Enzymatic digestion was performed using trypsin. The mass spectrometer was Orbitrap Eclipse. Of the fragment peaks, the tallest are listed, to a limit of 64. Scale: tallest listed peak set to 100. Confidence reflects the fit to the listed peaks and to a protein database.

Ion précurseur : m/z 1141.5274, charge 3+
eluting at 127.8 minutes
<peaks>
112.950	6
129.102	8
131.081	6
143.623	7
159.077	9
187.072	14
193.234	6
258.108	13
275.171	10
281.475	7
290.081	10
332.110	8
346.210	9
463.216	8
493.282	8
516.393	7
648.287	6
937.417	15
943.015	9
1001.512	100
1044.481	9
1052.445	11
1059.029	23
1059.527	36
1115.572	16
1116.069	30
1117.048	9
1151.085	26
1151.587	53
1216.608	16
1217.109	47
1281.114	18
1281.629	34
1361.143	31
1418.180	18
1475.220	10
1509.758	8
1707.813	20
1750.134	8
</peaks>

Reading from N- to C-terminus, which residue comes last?
Lysine, symbol K.

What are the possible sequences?
GEASEDLC(+57.02)EMALDPELLLLRDDGEEEFAGAK (0.99)

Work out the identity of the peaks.
129.10 = y_1-18 | 159.08 = a_2 | 187.07 = b_2 | 258.11 = b_3 | 275.17 = y_3 | 290.08 = int. C(+57.02)E | 332.11 = int. SED | 346.21 = y_4 | 493.28 = y_5 | 937.42 = y_9 | 1001.51 = y_18(2+) | 1052.45 = y_10 | 1059.03 = y_19(2+) | 1059.53 = y_19(2+) 13C | 1115.57 = y_20(2+) | 1116.07 = y_20(2+) 13C | 1151.09 = y_21(2+) | 1151.59 = y_21(2+) 13C | 1216.61 = y_22(2+) | 1217.11 = y_22(2+) 13C | 1281.11 = y_23(2+) | 1361.14 = y_24(2+) | 1475.22 = y_26(2+)

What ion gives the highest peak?
m/z 1001.512, ion y_18(2+), the last 18 residues (PELLLLRDDGEEEFAGAK), charge 2+.

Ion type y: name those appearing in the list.
y3, y4, y5, y9, y10, y18, y19, y20, y21, y22, y23, y24 and y26.

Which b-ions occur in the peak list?
b2 and b3.